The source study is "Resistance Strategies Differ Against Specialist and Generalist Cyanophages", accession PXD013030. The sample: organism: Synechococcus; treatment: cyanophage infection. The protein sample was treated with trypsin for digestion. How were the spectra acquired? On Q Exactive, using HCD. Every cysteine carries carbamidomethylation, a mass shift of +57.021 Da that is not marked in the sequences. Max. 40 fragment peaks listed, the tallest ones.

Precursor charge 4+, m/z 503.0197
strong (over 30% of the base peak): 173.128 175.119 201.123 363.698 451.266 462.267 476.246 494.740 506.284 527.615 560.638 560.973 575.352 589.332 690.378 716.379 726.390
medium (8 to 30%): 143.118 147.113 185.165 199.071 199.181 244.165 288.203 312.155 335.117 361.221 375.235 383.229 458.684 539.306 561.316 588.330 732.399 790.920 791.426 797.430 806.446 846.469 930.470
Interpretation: ESLVAARPQM(ox)IAHLDSVR [high, 90%]
PTMs: oxidation on M10
Chemical formula: C85H145N27O27S
Calculated monoisotopic mass: 2008.0524 Da
Mass error: -1.3 ppm
Cleavages seen: 8 of 17
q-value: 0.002
Residues the ladder does not order: E1-L3, A5-I11, S16-V17
Interpreted peaks: 175.12 is y1, 199.07 is b2-18, 312.16 is b3-18, 361.22 is y3, 363.70 is y6^2, 476.25 is y4, 527.62 is y14^3, 560.64 is y15^3, 560.97 is y15^3 M+1, 589.33 is y5, 726.39 is y6, 790.92 is y14^2, 791.43 is y14^2 M+1, 797.43 is y7, 806.45 is b8-18